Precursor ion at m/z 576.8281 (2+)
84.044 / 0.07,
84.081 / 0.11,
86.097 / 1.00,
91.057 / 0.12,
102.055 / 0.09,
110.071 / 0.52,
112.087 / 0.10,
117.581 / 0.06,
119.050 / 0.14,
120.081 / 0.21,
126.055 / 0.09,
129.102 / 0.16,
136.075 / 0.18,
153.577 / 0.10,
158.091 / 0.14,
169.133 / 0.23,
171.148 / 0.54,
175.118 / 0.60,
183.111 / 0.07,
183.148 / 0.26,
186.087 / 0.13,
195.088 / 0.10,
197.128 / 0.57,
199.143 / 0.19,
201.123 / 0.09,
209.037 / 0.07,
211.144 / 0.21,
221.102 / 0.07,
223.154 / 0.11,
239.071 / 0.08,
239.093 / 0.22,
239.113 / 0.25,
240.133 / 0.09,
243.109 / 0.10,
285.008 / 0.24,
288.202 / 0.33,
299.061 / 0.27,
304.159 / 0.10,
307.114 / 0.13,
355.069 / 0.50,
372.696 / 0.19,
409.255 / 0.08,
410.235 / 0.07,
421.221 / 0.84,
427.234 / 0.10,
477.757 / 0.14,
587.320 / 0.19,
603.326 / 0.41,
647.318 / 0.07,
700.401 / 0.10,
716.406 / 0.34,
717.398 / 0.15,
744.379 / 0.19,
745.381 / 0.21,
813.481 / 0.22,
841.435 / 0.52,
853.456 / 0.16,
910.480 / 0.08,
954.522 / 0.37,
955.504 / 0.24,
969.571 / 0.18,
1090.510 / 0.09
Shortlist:
- VVTHIWELR: 0.99
Modified residues: none; Explained intensity: 38%; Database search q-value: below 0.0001; Taxon: Nitrospira moscoviensis; Residues whose order the peaks leave open: W6-E7
Assigned peaks: y1 (175.118), y2 (288.202), y4 (603.326), y5 (716.406), y6 (853.456), y6 2+ (427.234), y7 (954.522), y7 2+ (477.757), b2 (199.143), y1-NH3 (158.091), a2 (171.148), Imm-E-H2O (84.044), Imm-L/I (86.097), Imm-E (102.055), Imm-H (110.071), Imm-R-NH3 (112.087)

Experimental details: This one is from Nitrospira moscoviensis. Sample details: run type: fraction series; strain: M-1; genome: NZ_CP011801.1; material: cells; medium: NOB mineral salts medium with nitrite; setting: membrane bioreactor, steady state; extract: soluble protein fraction, high pH reversed-phase fractionated; fraction: high pH fraction 8. The proteins underwent trypsin digestion. Spectra were acquired on Q Exactive.